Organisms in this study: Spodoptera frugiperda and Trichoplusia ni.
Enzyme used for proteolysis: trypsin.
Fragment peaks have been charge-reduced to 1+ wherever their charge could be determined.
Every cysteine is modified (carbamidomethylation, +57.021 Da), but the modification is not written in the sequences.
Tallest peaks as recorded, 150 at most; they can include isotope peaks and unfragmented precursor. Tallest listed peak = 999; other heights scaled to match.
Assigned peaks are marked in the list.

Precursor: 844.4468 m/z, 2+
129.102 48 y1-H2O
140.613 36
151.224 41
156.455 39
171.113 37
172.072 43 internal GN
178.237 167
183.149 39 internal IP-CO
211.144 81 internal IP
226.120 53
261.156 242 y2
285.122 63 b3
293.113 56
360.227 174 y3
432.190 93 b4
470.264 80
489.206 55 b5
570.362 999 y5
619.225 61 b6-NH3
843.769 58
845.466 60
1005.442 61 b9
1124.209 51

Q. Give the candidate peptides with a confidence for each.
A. [Acetyl]-AGNFGM[Oxidation]QQLIPIVNK (confidence 99%)